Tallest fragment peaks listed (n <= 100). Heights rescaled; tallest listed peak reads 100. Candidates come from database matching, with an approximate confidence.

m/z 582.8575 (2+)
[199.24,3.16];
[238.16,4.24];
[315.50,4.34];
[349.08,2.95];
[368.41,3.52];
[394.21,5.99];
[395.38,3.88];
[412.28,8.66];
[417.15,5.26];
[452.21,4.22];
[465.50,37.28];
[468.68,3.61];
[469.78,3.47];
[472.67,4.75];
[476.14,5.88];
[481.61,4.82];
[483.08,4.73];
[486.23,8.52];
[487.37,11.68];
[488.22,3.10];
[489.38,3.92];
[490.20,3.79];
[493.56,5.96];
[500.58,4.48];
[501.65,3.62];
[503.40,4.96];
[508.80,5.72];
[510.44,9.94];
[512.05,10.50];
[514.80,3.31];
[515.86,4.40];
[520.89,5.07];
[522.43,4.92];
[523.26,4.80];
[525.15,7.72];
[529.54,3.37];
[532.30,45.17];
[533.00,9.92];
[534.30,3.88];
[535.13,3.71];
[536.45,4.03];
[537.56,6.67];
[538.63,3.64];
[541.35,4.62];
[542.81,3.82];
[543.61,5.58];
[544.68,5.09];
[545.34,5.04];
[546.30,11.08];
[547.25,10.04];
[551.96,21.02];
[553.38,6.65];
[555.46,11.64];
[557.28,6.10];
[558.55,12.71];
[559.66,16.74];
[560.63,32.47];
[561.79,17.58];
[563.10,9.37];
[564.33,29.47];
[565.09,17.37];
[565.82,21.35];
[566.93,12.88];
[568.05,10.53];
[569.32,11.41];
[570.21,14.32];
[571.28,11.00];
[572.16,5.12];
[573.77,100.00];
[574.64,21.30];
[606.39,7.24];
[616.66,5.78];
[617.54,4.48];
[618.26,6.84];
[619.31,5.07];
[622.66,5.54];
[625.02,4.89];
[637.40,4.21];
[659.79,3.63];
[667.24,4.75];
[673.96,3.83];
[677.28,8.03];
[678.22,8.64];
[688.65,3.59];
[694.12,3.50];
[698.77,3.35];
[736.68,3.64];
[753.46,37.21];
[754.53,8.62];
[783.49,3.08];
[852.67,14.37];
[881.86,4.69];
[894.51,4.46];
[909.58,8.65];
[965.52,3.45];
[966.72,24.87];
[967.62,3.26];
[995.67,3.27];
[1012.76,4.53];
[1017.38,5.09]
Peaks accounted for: 493.56 = y4, 753.46 = y6 +FL, 852.67 = y7 +V, 909.58 = y8 +G, 966.72 = y9 +G, 532.30 = y10++ +P, 199.24 = b2 +TP, 412.28 = b5 +GGV, 1012.76 = b10, 238.16 = b3-H2O, 394.21 = b5-H2O, 541.35 = b6-H2O, 995.67 = b10-NH3, 573.77 = parent-H2O++, 754.53 = y6 iso1, 967.62 = y9 iso1
What it could be: {"TPGGVFLNLLK[Label:13C(6)]": "99%"}
Precursor error: -0.5 ppm; Share of listed intensity explained: 30%; Bond coverage: 7 of 10; From protein: Phosphorylated adapter RNA export protein (Phax, Q9JJT9); Position in protein: 275-285; Measured neutral mass: 1163.700 Da; Stretches of unproven order: F6-L7, N8-L10

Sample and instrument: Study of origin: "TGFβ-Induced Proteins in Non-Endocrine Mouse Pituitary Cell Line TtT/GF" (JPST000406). The specimen is from Mus musculus. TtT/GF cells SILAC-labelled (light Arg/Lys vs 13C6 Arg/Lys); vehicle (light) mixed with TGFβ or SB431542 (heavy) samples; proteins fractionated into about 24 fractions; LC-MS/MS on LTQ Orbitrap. Sample details: strain: TtT/GF; material: cultured cells; silac mix: vehicle (light) and SB431542 TGFβ receptor I inhibitor (heavy); fraction: fraction 18. Digestion enzyme: trypsin. The instrument used was LTQ Orbitrap. Fragment tolerance: 0.5 m/z.